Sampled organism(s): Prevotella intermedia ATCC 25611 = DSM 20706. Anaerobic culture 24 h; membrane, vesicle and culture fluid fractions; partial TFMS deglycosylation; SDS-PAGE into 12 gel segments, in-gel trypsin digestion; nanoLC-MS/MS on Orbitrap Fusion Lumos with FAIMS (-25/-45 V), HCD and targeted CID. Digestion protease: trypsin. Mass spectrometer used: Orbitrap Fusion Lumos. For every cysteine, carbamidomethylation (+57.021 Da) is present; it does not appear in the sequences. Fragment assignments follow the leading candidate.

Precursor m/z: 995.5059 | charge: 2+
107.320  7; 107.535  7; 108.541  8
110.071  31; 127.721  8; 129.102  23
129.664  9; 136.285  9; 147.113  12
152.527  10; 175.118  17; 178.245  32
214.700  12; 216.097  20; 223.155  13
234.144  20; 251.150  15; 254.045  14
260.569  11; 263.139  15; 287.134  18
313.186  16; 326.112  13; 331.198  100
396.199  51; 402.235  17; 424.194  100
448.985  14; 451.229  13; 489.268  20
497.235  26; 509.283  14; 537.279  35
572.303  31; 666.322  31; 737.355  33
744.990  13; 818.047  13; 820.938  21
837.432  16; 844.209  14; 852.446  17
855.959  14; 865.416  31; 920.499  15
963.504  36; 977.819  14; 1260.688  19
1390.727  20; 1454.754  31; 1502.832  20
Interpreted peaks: 110.071 (H immonium); 129.102 (y1-H2O); 147.113 (y1); 216.097 (b2); 223.155 (int(HI-CO)); 234.144 (y2); 251.150 (int(HI)); 263.139 (int(YV)); 287.134 (b3); 313.186 (y3-H2O); 331.198 (y3); 396.199 (a4); 402.235 (y4); 424.194 (b4); 451.229 (int(AHIE)); 489.268 (y5); 509.283 (a5); 537.279 (b5); 572.303 (y6-CH4SO); 666.322 (b6); 737.355 (b7); 852.446 (y16++); 865.416 (b9); 963.504 (prec-CH4SO++); 1260.688 (y13-CH4SO)
Peptide call: SQAHIEAGAKYVVM[+15.9949]SAPSK
Conf.: 0.99
Close rivals: n/a
Chemical formula: C86H140N24O28S | Precursor error: -0.9 ppm | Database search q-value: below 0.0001 | Observed mass: 1988.997 Da | Order not fixed by the main ion series: S1-Q2, G8-A9, K10-M14